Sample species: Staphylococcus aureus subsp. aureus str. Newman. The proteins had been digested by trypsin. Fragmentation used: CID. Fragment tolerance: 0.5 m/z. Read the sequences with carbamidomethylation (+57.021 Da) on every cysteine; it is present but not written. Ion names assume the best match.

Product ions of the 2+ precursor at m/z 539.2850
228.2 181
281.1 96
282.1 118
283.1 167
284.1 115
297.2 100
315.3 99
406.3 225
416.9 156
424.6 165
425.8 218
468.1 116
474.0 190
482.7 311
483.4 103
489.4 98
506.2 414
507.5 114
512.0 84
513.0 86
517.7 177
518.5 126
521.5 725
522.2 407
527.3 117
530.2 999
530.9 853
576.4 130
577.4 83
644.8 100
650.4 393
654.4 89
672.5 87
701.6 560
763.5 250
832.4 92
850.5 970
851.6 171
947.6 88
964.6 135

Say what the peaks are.
y3 +MKK = 406.3 | y4 +D = 521.5 | y5 +E = 650.4 | y6 +I = 763.5 | y7 +S = 850.5 | y7^2+ = 425.8 | y8 +N = 964.6 | y8^2+ = 482.7 | b2 +LN = 228.2 | b3 +S = 315.3 | b6 +IED = 672.5 | y7-H2O = 832.4 | b3-H2O = 297.2 | b6-H2O = 654.4 | parent-H2O^2+ = 530.2 | y7 13C = 851.6

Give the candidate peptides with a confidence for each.
1) LNSIEDMKK (prob. 0.99)

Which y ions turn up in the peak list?
y3, y4, y5, y6, y7 and y8.

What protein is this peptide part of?
pyridoxal kinase (thiD, A0A0H3K777), residues 152 to 160.